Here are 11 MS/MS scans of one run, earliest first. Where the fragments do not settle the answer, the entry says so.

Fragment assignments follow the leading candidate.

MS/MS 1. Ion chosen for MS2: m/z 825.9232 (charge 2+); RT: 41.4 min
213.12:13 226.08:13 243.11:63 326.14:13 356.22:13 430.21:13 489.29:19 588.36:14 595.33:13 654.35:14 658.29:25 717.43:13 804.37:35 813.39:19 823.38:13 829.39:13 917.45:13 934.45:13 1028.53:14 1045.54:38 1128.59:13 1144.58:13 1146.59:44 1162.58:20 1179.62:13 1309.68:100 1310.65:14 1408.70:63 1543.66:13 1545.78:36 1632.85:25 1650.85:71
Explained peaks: b2-NH3 at 226.08, b2 at 243.11, b8-NH3 at 917.45, b8 at 934.45, y9-NH3 at 1028.53, y9 at 1045.54, y10-H2O at 1128.59, b10-H2O at 1144.58, y10 at 1146.59, b10 at 1162.58, y11 at 1309.68
Ranking:
  NQVYTQLSEVDQVK - 0.90
Modifications: none
Molecular formula: C71H115N19O26
Error: +3.5 ppm
Matched intensity: 43%
Bonds covered: 6 of 13
Protein match: Melanoma inhibitory activity protein 2 (Mia2, Q91ZV0)
Organism: Mus musculus

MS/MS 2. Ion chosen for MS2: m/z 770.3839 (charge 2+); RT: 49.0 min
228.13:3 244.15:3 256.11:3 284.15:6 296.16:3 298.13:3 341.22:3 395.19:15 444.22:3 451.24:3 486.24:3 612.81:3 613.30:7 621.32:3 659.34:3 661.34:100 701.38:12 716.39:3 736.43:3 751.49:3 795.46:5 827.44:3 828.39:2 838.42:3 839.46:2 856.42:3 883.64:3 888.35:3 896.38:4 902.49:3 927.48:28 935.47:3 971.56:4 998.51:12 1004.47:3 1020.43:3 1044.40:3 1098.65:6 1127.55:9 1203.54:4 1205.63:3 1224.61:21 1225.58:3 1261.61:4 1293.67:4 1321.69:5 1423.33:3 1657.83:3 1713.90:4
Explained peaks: y11 2+ at 612.81, b6 at 613.30, y12 2+ at 661.34, y6 at 701.38, y8 at 927.48, y9 at 998.51, y10 at 1127.55, y11 at 1224.61
Ranking:
  FAPPEAPEPWSGVR - 0.90
Modifications: none
Molecular formula: C72H102N18O20
Error: +1.0 ppm
Matched intensity: 56%
Bonds covered: 6 of 13

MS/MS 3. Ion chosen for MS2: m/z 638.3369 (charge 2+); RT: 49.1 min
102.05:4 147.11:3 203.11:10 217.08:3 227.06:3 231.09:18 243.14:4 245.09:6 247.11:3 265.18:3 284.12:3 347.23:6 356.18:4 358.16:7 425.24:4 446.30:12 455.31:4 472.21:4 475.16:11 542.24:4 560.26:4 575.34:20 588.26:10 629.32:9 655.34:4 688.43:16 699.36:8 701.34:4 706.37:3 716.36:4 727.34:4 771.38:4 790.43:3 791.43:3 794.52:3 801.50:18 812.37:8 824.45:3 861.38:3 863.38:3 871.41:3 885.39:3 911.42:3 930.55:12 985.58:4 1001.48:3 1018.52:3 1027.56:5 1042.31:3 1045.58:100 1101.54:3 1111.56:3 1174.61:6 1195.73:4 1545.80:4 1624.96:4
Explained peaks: imm(E) at 102.05, a2 at 203.11, b2 at 231.09, int EL at 243.14, y3 at 347.23, int DEL at 358.16, y4 at 446.30, b4 at 475.16, a5 at 560.26, y5 at 575.34, b5 at 588.26, precursor-H2O 2+ at 629.32, y6 at 688.43, b6 at 701.34, y7 at 801.50, b7-H2O at 812.37, b8-H2O at 911.42, y8 at 930.55, y9-H2O at 1027.56, y9 at 1045.58, b10-H2O at 1111.56, y10 at 1174.61
Ranking:
  TEDELLEVSLK - 0.99
Modifications: none
Molecular formula: C55H94N12O22
Error: -1.0 ppm
Matched intensity: 71%
Bonds covered: 8 of 10
Protein match: Liver carboxylesterase 1 (Ces1, Q8VCC2)
Organism: Mus musculus

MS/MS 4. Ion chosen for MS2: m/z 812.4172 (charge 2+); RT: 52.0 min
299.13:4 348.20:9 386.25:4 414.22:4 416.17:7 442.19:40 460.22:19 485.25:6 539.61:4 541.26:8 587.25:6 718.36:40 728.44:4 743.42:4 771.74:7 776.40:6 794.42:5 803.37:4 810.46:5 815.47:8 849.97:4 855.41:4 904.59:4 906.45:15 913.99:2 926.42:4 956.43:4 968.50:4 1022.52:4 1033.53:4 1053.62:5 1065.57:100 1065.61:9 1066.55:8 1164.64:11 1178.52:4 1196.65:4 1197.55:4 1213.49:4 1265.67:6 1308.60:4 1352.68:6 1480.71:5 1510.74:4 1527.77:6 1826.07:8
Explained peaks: int PLH at 348.20, b4-H2O at 442.19, b5-H2O at 541.26, y5 at 718.36, y7 at 968.50, y8 at 1065.57, y9 at 1164.64, y10 at 1265.67, b11 at 1352.68
Ranking:
  (+42.01)-TTNTVPLHPYWPR - 0.99
Modifications: acetylation on the N-terminus
Molecular formula: C76H110N20O20
Error: -0.4 ppm
Matched intensity: 51%
Bonds covered: 6 of 12
Protein match: 3-beta-hydroxysteroid-Delta(8),Delta(7)-isomerase (Ebp, P70245)
Organism: Mus musculus

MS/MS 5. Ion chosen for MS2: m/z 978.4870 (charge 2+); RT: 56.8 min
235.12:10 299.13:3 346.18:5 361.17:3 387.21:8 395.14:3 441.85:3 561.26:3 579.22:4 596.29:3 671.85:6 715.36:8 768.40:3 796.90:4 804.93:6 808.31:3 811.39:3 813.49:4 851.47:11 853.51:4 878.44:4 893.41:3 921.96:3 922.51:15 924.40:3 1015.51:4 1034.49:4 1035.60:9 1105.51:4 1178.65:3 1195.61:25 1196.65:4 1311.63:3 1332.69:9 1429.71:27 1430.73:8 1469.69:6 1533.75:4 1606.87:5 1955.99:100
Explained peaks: b3-H2O at 346.18, y12 2+ at 715.36, y13 2+ at 796.90, y7 at 851.47, y14 2+ at 878.44, y15 2+ at 921.96, y8 at 922.51, b8 at 1034.49, y9 at 1035.60, b9 at 1105.51, y10 at 1195.61, y11 at 1332.69, y12 at 1429.71, precursor at 1955.99
Ranking:
  LSYYPHC(+57.02)LASFTELVR - 0.99
Modifications: carbamidomethylation on C7
Molecular formula: C90H134N22O25S
Error: -0.9 ppm
Matched intensity: 68%
Bonds covered: 9 of 15
Protein match: Glycine N-methyltransferase (Gnmt, Q9QXF8)
Organism: Mus musculus

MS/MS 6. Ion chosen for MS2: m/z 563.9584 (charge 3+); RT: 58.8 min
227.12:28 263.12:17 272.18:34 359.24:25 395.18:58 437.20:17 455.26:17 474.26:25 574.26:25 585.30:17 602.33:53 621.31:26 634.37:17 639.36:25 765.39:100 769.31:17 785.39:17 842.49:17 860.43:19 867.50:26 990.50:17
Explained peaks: y3 at 359.24, b3-H2O at 395.18, y4 at 474.26, y5-NH3 at 585.30, y5 at 602.33, b5 at 639.36, y6 at 765.39
Ranking:
  EPWLLASQYQDAIR - 0.90
Modifications: none
Molecular formula: C77H116N20O23
Error: +0.7 ppm
Matched intensity: 51%
Bonds covered: 5 of 13
Protein match: Neutral alpha-glucosidase AB (Ganab, Q8BHN3)
Organism: Mus musculus

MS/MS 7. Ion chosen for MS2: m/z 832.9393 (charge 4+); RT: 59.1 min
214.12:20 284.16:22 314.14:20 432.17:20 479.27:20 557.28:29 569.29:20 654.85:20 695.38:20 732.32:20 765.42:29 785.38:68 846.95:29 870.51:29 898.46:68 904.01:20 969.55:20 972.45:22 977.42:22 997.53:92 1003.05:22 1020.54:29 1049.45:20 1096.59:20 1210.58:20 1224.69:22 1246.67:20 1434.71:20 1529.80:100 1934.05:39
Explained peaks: int NAGA at 314.14, y14 2+ at 765.42, b7 at 785.38, y15 2+ at 846.95, b8 at 898.46, b9 at 997.53, b10 at 1096.59, y11 at 1246.67, b14-H2O at 1434.71, y14 at 1529.80, y18 at 1934.05
Ranking:
  REVGDVEIVVNNAGAIYPADLLSAKDEEITK - 0.90
Modifications: none
Molecular formula: C145H238N38O51
Error: +2.5 ppm
Matched intensity: 55%
Bonds covered: 8 of 30
Protein match: 17-beta-hydroxysteroid dehydrogenase 13 (Hsd17b13, Q8VCR2)
Organism: Mus musculus

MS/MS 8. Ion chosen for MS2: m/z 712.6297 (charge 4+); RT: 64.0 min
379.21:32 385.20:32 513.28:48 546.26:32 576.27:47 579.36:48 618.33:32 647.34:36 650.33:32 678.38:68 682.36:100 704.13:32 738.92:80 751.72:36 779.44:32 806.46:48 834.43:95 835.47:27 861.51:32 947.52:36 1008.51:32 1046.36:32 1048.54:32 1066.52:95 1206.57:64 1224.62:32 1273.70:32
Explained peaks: b4 at 513.28, b18 3+ at 647.34, b5 at 650.33, y6 at 678.38, b12 2+ at 682.36, b13 2+ at 738.92, y7 at 779.44, b8 at 947.52, y10-H2O at 1048.54, y10 at 1066.52, y12 at 1224.62
Ranking:
  NRLEHLAITVTDLFSAGTETTSTTLR - 0.90
Modifications: none
Molecular formula: C122H203N35O43
Error: +4.3 ppm
Matched intensity: 48%
Bonds covered: 10 of 25

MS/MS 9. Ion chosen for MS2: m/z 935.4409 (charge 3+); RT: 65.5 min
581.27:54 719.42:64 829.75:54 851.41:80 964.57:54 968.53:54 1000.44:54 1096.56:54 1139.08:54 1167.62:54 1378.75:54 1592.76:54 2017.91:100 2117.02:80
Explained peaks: y10 at 1096.56, y11 at 1167.62, y19 at 2017.91, y20 at 2117.02
Ranking:
  VSMPIC(+57.02)VGATAMQC(+57.02)MAHVDGELATVR - 0.60

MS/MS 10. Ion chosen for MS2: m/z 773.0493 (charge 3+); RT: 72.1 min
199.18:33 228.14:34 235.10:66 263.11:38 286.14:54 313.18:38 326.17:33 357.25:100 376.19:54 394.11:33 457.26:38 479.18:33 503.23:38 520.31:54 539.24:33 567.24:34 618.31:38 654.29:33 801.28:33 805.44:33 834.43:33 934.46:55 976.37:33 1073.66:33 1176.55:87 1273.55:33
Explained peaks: b2 at 263.11, y3 at 357.25, b3 at 376.19, y4 at 520.31, b5 at 654.29, y8 at 934.46, y11 at 1176.55
Ranking:
  DFIDYFLINGGQENGNYPLK - 0.90
Modifications: none
Molecular formula: C107H153N25O33
Error: +8.5 ppm
Matched intensity: 37%
Bonds covered: 7 of 19
Protein match: Cytochrome P450 2C50 (Cyp2c50, Q91X77)
Organism: Mus musculus

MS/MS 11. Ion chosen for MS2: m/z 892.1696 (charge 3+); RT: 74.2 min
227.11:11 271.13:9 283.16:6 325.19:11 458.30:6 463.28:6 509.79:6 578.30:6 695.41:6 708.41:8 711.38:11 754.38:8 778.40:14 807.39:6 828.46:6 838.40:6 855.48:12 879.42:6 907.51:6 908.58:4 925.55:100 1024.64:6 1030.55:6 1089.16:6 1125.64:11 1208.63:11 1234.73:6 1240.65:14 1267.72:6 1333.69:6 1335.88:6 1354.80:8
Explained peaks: b3 at 271.13, y4 at 458.30, y8 2+ at 463.28, b6-NH3 at 578.30, b7 at 708.41, b8 at 855.48, y8 at 925.55, y10 at 1125.64, b12 at 1208.63
Ranking:
  AAQINPLFPGQALLDTVPEIQALVR - 0.90
Modifications: none
Molecular formula: C122H200N32O35
Error: +0.6 ppm
Matched intensity: 50%
Bonds covered: 7 of 24
Protein match: 2-oxoadipate dehydrogenase complex component E1 (Dhtkd1, A2ATU0)
Organism: Mus musculus

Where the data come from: organism=Mus musculus. Peptides were produced with trypsin as the protease. Note that the instrument was TripleTOF 5600.